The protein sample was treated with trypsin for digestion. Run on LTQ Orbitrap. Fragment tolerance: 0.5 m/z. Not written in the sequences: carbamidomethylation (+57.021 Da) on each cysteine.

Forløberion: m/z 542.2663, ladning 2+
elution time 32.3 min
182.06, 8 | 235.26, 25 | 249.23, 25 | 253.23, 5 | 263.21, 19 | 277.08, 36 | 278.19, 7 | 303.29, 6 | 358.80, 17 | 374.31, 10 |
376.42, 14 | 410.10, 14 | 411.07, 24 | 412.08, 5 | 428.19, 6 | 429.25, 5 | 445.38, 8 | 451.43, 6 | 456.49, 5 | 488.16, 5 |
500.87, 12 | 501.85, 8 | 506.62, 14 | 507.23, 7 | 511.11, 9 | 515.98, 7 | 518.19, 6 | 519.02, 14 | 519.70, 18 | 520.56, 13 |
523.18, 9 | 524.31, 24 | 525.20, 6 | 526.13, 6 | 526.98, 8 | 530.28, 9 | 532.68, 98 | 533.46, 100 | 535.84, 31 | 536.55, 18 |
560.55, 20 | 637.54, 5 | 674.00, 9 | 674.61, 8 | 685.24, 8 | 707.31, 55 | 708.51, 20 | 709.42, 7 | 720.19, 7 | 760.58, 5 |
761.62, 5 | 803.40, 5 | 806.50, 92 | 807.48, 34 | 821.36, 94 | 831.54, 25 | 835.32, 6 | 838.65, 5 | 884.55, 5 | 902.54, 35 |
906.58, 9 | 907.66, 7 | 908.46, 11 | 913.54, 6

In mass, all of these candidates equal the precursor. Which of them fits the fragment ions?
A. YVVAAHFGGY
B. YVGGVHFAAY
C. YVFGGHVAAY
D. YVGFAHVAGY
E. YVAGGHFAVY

C fits best. Tally of matched b and y ions: 6 for A, 10 for B, 13 for C, 6 for D and 7 for E.

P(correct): 0.98
Matched peaks:
ion	m/z
prec-H2O++	533.46
y8	821.36
b9	902.54
a2 or y2-H2O	235.26
b8	831.54
b5	524.31
y5	560.55
b2	263.21
b3	410.10
y1	182.06
b5 isotope	525.20
y2	253.23
b7	760.58
b9-H2O	884.55